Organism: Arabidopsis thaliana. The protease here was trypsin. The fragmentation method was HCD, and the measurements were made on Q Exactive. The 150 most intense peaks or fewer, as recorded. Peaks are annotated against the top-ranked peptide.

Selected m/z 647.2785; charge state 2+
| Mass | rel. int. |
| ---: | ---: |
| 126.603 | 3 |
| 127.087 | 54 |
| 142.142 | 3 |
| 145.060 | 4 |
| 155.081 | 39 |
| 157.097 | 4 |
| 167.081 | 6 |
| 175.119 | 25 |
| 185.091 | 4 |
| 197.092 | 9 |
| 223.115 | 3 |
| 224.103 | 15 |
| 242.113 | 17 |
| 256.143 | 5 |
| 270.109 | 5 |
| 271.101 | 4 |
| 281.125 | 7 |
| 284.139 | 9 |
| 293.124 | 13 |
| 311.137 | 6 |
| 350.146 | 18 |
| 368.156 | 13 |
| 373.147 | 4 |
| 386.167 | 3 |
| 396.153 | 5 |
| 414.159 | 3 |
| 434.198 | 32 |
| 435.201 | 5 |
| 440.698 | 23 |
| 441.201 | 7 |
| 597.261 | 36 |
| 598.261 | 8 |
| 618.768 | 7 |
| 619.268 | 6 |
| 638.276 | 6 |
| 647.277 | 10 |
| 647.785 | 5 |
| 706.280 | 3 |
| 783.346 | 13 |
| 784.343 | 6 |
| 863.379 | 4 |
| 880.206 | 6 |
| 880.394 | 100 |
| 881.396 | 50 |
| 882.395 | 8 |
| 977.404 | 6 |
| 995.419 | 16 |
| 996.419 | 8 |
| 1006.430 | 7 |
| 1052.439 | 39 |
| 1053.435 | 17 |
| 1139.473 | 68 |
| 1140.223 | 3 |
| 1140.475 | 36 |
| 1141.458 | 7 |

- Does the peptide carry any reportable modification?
  Yes, it bears formylation on S5.

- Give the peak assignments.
  175.12 -> y1; 434.20 -> y4; 597.26 -> y5; 783.35 -> y6; 880.39 -> y7; 440.70 -> y7(2+); 995.42 -> y8; 1052.44 -> y9; 1139.47 -> y10; 618.77 -> y11(2+); 155.08 -> b2; 242.11 -> b3; 414.16 -> b5; 977.40 -> y8-H2O; 224.10 -> b3-H2O; 281.13 -> b4-H2O; 396.15 -> b5-H2O; 127.09 -> a2; 386.17 -> a5; 638.28 -> precursor-H2O(2+); 647.28 -> precursor(2+); 145.06 -> int. SG; 157.10 -> int. PS-CO; 167.08 -> int. PS-H2O; 185.09 -> int. PS; 256.14 -> int. PW-CO; 270.11 -> int. GS[+27.9949]P; 284.14 -> int. PW; 706.28 -> int. PWYGSD; 435.20 -> y4 13C; 441.20 -> y7(2+) 13C; 598.26 -> y5 13C; 619.27 -> y11(2+) 13C; 784.34 -> y6 13C; 881.40 -> y7 13C; 882.40 -> y7 13C2; 996.42 -> y8 13C; 1053.44 -> y9 13C; 1140.48 -> y10 13C

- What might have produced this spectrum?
  1. GPSGS[+27.9949]PWYGSDR - 0.90